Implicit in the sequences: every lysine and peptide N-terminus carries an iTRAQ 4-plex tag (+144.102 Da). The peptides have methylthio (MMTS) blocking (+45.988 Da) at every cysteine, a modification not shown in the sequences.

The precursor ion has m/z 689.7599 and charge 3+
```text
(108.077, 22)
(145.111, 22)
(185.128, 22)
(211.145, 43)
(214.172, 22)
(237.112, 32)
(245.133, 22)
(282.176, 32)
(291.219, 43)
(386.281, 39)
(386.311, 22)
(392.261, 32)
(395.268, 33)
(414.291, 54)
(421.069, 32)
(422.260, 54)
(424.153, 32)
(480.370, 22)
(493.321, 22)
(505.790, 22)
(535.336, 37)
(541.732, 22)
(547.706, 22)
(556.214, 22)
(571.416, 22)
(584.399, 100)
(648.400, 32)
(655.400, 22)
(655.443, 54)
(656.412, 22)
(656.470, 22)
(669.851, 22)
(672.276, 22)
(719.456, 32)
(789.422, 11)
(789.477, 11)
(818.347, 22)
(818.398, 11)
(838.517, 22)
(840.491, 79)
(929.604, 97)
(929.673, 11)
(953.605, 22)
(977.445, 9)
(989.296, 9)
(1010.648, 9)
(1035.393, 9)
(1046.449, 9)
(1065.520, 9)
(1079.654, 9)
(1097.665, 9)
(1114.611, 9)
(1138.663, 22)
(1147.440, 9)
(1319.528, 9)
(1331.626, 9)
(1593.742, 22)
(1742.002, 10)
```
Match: VAVLGAAGGIGQPLALLMK
Assignment confidence: confident, 99%
Modifications: only the fixed ones
Formula: C89[13C]6H167N23[15N]2O23S
Mass error: +2.4 ppm
Protein: malate dehydrogenase (COLO4_17607, A0A1R3JCA1)
Protein's organism: Corchorus olitorius
Measured neutral mass: 2066.258 Da
Residues the ladder does not order: V1-V3, L4-G5, A7-G9, G11-Q12, P13-L14, A15-L16
Peak annotations:
291.219 → y1
422.260 → y2
535.336 → y3
719.456 → y5
929.604 → y7
414.291 → b3
584.399 → b5
655.443 → b6
840.491 → b9
953.605 → b10
1138.663 → b12
1097.665 → y9-NH3
386.281 → a3
395.268 → PLAL internal
145.111 → whole tag

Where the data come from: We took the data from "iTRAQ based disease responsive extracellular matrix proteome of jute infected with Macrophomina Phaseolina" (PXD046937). Derived from Corchorus olitorius. The study asks how the extracellular matrix (cell wall) proteome of jute seedlings changes over time after infection with the stem rot fungus Macrophomina phaseolina. An uninfected control and samples taken at 24, 48 and 96 hours post infection were labelled with iTRAQ 4-plex, pooled, split by SCX into eight fractions and analysed by LC-MS/MS, with four biological replicates described. Sample details: run type: fraction series; material: seedling extracellular matrix; extract: CaCl2-extracted cell wall proteins; itraq mix: uninfected control (114), Macrophomina phaseolina infected 24 h (115), 48 h (116), 96 h (117); fraction: SCX fraction 4. Proteins were proteolysed with trypsin. Instrument: TripleTOF 6600.